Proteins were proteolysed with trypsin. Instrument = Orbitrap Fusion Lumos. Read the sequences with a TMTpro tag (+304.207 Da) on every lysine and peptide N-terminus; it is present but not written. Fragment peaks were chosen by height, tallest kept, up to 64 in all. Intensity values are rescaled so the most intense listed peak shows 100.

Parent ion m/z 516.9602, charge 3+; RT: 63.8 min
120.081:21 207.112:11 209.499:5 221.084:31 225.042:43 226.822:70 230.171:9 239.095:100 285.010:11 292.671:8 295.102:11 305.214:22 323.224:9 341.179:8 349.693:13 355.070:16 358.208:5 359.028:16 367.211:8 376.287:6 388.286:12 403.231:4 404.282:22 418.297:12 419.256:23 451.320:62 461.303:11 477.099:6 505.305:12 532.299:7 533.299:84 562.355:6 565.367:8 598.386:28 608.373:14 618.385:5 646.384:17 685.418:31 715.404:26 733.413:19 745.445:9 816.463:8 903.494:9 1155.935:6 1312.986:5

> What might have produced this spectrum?
NNISMSFK 99%

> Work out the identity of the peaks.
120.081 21 immonium F
207.112 11 unknown
209.499 5 unknown
221.084 31 unknown
225.042 43 unknown
226.822 70 unknown
230.171 9 unknown
239.095 100 unknown
285.010 11 unknown
292.671 8 unknown
295.102 11 unknown
305.214 22 intact tag
323.224 9 unknown
341.179 8 unknown
349.693 13 unknown
355.070 16 unknown
358.208 5 unknown
359.028 16 unknown
367.211 8 unknown
376.287 6 unknown
388.286 12 unknown
403.231 4 unknown
404.282 22 unknown
418.297 12 unknown
419.256 23 b1
451.320 62 y1
461.303 11 unknown
477.099 6 unknown
505.305 12 a2
532.299 7 unknown
533.299 84 b2
562.355 6 unknown
565.367 8 unknown
598.386 28 y2
608.373 14 unknown
618.385 5 a3
646.384 17 b3
685.418 31 y3
715.404 26 b4-H2O
733.413 19 b4
745.445 9 unknown
816.463 8 y4
903.494 9 y5
1155.935 6 unknown
1312.986 5 unknown

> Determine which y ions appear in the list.
y1, y2, y3, y4 and y5.

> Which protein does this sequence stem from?
Putative peptidoglycan-binding protein (Bd1358, Q6MNA2), residues 300 to 307.

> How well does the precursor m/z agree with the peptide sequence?
Theoretical m/z = 516.9615, thus error = -2.5 ppm.

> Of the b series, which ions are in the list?
b1, b2, b3 and b4.